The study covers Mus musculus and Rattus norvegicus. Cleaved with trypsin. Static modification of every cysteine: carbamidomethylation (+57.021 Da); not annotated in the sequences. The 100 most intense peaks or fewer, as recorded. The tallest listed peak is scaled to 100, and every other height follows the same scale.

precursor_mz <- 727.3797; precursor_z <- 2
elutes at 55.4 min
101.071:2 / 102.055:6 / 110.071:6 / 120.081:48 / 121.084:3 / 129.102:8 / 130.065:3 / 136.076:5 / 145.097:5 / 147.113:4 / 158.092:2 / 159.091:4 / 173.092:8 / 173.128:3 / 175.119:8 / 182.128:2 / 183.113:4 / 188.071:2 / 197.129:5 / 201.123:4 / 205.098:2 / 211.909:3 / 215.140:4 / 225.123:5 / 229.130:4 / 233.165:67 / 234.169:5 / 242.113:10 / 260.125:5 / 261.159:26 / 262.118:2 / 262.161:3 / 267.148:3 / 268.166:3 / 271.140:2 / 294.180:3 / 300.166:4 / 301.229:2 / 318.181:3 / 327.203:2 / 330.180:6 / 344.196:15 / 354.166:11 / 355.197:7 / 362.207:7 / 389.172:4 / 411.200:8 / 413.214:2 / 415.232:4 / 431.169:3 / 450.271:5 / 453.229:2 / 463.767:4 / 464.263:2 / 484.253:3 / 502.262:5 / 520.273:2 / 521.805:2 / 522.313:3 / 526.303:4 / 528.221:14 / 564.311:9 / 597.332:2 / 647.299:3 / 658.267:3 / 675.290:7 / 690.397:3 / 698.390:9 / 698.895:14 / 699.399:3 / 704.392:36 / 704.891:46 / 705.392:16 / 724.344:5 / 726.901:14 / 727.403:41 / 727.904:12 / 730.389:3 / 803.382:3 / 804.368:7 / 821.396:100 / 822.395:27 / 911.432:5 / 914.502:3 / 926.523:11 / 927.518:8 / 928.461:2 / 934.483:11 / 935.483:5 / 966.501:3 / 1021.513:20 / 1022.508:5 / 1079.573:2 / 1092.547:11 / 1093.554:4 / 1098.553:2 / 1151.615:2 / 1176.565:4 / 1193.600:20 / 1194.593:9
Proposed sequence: FITASLPCNK(fo)FK
Confidence: fairly high
Calculated monoisotopic mass: 1452.7435 Da | Bonds covered: 10 of 11 | Observed mass: 1452.745 Da
Peak annotations: 147.11 y1+, 294.18 y2+, 450.27 y3+, 564.31 y4+, 724.34 y5+, 821.40 y6+, 411.20 y6++, 934.48 y7+, 1021.51 y8+, 1092.55 y9+, 1193.60 y10+, 261.16 b2+, 362.21 b3+, 520.27 b5+, 129.10 y1-H2O+, 804.37 y6-NH3+, 1176.57 y10-NH3+, 344.20 b3-H2O+, 415.23 b4-H2O+, 502.26 b5-H2O+, 233.17 a2+, 145.10 internal TA-CO, 173.09 internal TA, 173.13 internal SL-CO, 183.11 internal SL-H2O, 197.13 internal IT-H2O, 201.12 internal SL, 215.14 internal IT, 242.11 internal TAS-H2O, 260.13 internal TAS, 271.14 internal NK(fo), 431.17 internal CNK(fo), 528.22 internal PCNK(fo), 675.29 internal PCNK(fo)F, 120.08 immonium F, 121.08 immonium F iso1, 234.17 a2+ iso1, 262.16 b2+ iso1, 822.40 y6+ iso1, 935.48 y7+ iso1, 1022.51 y8+ iso1, 1093.55 y9+ iso1, 1194.59 y10+ iso1